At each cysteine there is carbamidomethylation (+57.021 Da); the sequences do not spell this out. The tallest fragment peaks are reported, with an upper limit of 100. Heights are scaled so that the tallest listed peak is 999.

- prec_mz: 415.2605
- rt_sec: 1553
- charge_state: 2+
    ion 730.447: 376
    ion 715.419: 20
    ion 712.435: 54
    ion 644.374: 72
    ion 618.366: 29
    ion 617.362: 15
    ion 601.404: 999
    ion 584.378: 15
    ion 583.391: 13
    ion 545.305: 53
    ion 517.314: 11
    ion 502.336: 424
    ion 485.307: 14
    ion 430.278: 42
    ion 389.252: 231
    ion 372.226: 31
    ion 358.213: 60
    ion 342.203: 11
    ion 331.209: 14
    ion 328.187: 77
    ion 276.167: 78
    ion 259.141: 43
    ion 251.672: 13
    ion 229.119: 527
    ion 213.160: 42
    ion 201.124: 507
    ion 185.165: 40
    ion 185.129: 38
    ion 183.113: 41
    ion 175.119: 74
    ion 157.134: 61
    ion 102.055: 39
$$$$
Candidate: VEVLLTR
Probability correct: 99%
Formula: C37H68N10O11
Monoisotopic mass: 828.5069 Da
Matched intensity: 89%
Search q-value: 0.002
Specificity: one end was not made by the enzyme
Peak identities: 102.055 = E immonium, 175.119 = y1, 185.165 = VL-CO internal, 201.124 = a2, 213.160 = VL internal, 229.119 = b2, 251.672 = y4 2+, 259.141 = y2-NH3, 276.167 = y2, 328.187 = b3, 342.203 = EVL internal, 372.226 = y3-NH3, 389.252 = y3, 485.307 = y4-NH3, 502.336 = y4, 583.391 = y5-H2O, 584.378 = y5-NH3, 601.404 = y5, 712.435 = y6-H2O, 730.447 = y6

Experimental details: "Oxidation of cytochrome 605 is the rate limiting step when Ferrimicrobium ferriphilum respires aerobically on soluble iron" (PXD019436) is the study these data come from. The analysed material came from Ferrimicrobium acidiphilum DSM 19497. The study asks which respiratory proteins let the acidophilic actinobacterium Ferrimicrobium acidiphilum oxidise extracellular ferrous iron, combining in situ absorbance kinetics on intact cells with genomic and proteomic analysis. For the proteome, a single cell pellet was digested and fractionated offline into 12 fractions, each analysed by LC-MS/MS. Experimental condition: strain: DSM 19497; material: cells. Peptides were produced with trypsin as the protease. Fragmentation was carried out by HCD, with Orbitrap Fusion as the instrument.